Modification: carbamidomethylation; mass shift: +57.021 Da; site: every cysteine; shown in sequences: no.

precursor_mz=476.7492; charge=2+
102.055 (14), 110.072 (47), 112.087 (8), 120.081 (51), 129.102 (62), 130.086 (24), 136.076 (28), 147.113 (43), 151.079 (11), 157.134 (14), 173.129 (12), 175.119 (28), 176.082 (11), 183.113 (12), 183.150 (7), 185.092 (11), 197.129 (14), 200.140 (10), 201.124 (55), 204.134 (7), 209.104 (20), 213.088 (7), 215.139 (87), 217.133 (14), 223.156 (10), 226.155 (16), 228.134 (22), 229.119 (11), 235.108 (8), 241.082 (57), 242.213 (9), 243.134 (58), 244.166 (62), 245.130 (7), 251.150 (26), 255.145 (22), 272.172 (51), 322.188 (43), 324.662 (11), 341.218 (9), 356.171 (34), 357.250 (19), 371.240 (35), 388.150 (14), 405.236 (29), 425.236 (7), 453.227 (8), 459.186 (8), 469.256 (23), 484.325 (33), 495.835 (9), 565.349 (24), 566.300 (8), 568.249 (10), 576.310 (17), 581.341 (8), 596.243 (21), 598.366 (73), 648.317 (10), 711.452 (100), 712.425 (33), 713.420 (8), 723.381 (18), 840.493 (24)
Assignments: 147.113 y(1); 244.166 y(2); 357.250 y(3); 565.349 y(5); 405.236 y(7)++; 241.082 b(2); 388.150 b(3); 459.186 b(4); 596.243 b(5); 129.102 y(1)-H2O; 130.086 y(1)-NH3; 226.155 y(2)-H2O; 213.088 a(2); 568.249 a(5); 322.188 int(AHL); 356.171 int(FAH); 453.227 int(PFAH); 469.256 int(FAHL); 110.072 immonium H; 120.081 immonium F
Possible sequences: {"(fo)-DPFAHLPK": "probable"}
Mods: formylation on the N-terminus | Calculated mass: 951.4814 Da | Precursor error: +2.5 ppm | Matched intensity: 38% | Protein match: Elongation factor 1-gamma (EEF1G, P26641) | Measured neutral mass: 951.484 Da | Order taken from the database: none

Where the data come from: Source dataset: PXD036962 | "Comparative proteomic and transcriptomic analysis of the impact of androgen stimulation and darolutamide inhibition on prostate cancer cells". Species of origin: Homo sapiens. Sample details: strain: VCaP; material: prostate cancer cell line. The proteins had been digested by trypsin. Run on Q Exactive Plus, fragmented with HCD.